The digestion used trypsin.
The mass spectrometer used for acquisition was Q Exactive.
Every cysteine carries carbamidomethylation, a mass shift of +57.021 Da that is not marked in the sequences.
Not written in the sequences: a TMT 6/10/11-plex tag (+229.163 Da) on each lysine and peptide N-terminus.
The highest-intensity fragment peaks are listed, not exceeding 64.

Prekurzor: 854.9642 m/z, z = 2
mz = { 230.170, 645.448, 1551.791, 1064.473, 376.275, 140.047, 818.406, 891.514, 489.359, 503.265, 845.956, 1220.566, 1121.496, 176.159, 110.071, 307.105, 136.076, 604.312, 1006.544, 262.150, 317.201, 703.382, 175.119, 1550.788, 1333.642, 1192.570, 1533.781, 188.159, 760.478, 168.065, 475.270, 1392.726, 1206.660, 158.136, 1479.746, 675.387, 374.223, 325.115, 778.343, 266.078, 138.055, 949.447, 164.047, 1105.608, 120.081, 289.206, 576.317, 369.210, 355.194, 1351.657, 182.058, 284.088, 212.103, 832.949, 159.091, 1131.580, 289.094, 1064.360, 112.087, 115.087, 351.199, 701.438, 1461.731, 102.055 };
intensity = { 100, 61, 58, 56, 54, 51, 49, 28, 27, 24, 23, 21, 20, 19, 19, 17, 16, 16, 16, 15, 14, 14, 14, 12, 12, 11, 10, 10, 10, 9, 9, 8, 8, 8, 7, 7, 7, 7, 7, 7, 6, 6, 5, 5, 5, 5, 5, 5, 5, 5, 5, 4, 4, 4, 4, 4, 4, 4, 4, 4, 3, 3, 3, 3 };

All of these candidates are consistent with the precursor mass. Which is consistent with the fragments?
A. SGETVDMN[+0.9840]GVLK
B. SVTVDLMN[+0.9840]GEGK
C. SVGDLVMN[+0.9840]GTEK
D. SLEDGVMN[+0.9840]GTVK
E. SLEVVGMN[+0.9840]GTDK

Pick A, SGETVDMN[+0.9840]GVLK. b and y ion matches: 20 for A, 4 for B, 4 for C, 4 for D and 4 for E.

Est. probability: 99%
Ion assignments:
mz,ion
376.275,y1
489.359,y2
645.448,y4
760.478,y5
891.514,y6
1006.544,y7
1105.608,y8
1206.660,y9
1392.726,y11
317.201,b1
374.223,b2
503.265,b3
604.312,b4
703.382,b5
818.406,b6
949.447,b7
1064.473,b8
1121.496,b9
1220.566,b10
1333.642,b11
289.206,a1
475.270,a3
576.317,a4
675.387,a5
1192.570,a10
845.956,parent-H2O^2
102.055,imm. E
230.170,cleaved tag